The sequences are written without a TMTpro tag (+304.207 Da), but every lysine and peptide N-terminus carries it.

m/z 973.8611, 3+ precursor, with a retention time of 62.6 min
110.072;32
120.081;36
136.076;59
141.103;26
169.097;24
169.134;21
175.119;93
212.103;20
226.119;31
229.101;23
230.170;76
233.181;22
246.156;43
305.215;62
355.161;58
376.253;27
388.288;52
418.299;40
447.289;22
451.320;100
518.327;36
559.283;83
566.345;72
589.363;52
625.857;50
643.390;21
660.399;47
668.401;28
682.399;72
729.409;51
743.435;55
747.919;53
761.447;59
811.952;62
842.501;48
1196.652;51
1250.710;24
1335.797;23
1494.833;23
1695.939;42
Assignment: LVTREEFAIMQTPAGELYDK
P(correct): 99%
Mods: only the fixed ones
Chemical formula: C119[13C]14H213N27[15N]4O39S
Share of listed intensity explained: 52%
Source protein: Stalled ribosome sensor GCN1 (GCN1, Q92616)
Residues: 757-776
Protein's organism: Homo sapiens
Order taken from the database: V2-A8, P13-E16
Interpreted peaks: 120.081 (imm(F)) | 136.076 (imm(Y)) | 141.103 (PA-CO internal) | 169.097 (PA internal) | 226.119 (PAG internal) | 305.215 (cleaved tag) | 355.161 (PAGE internal) | 418.299 (b1) | 451.320 (y1) | 566.345 (y2) | 625.857 (b8^2) | 682.399 (b9^2) | 729.409 (y3) | 747.919 (b10^2) | 811.952 (b11^2) | 842.501 (y4) | 1196.652 (y8) | 1250.710 (b8) | 1494.833 (b10)

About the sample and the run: Species: Homo sapiens. The sample: strain: LNCaP; material: nuclear lysate. Cleaved with trypsin. The mass spectrometer used was Orbitrap Exploris 480, with HCD as the fragmentation method.